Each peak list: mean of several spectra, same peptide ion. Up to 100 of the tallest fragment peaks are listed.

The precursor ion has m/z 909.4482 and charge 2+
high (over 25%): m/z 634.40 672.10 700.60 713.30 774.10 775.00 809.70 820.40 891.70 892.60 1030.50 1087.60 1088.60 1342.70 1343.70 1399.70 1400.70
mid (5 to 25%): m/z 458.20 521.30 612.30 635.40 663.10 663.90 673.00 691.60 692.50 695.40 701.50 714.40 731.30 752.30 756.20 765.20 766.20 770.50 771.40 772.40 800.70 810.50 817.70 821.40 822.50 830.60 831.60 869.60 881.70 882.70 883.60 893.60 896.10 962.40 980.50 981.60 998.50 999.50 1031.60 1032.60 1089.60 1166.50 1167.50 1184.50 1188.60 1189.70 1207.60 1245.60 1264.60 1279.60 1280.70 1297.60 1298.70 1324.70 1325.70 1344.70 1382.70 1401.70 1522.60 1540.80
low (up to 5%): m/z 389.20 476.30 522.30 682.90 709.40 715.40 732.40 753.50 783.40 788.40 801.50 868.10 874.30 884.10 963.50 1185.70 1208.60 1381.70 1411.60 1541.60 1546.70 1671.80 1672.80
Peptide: EAAFGPGTGPIWLNEMK
ID confidence: near certain, 99%
Also possible: n/a
Backbone bonds with an ion: 13 of 16
Fragment ions:
  774.10 y14(2+)
  1087.60 y9
  700.60 y13(2+)
  1342.70 y12
  672.10 y12(2+)
  820.40 y6
  1399.70 y13
  1088.60 y9 13C
  1343.70 y12 13C
  809.70 y15(2+)
  1030.50 y8
  634.40 y5
  1400.70 y13 13C
  713.30 b8-H2O
  521.30 y4
  821.40 y6 13C
  1031.60 y8 13C
  663.10 y12-H2O(2+)
  980.50 b11-H2O
  691.60 y13-H2O(2+)
  1188.60 y10
  1166.50 b12-H2O
  998.50 b11
  1279.60 b13-H2O
  731.30 b8
  1167.50 b12-H2O 13C
  714.40 b8-H2O 13C
  1297.60 b13
  458.20 b5-H2O
  1184.50 b12
  1189.70 y10 13C
  635.40 y5 13C
  981.60 b11-H2O 13C
  612.30 b7-H2O
  1280.70 b13-H2O 13C
  1324.70 y12-H2O
  1540.80 b15
  1298.70 b13 13C
  1245.60 y11
  999.50 b11 13C
  1382.70 y13-NH3
  1185.70 b12 13C
  476.30 b5
  788.40 b9
  522.30 y4 13C
  1381.70 y13-H2O
  389.20 y3-H2O
  732.40 b8 13C
  1546.70 y14
  1411.60 b14

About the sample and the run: This one is from Rattus norvegicus. Fragmentation technique: CID. Expect fragment mass errors of up to 0.5 m/z.